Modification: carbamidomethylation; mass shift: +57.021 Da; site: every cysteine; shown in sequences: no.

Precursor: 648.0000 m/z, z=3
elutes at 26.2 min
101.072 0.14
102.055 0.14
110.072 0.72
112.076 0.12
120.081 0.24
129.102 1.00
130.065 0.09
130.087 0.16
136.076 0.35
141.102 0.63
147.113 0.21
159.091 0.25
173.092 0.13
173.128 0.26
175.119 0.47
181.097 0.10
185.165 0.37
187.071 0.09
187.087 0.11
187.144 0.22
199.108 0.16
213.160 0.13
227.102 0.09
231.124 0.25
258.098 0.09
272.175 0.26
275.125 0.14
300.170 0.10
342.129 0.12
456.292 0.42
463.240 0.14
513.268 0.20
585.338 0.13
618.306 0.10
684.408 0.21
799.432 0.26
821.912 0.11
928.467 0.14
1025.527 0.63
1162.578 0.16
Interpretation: LWNTKHHPEDVEPALR, probability 99%
PTMs: none; Theoretical neutral mass: 1940.9857 Da; Precursor mass error: -3.9 ppm; Species: Homo sapiens; Order taken from the database: L1-W2, N3-H6, P13-L15
Peak identities:
imm E	102.055
imm H	110.072
imm W	159.091
y1	175.119
int PE-CO	199.108
int PE	227.102
a2	272.175
int HH	275.125
b2	300.170
int PED	342.129
y4	456.292
y9²⁺	513.268
y5	585.338
y6	684.408
y7	799.432
y14²⁺	821.912
y8	928.467
y9	1025.527
y10	1162.578

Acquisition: The sample was obtained from Homo sapiens. Proteolysis was carried out with trypsin. Method used for fragmentation: HCD.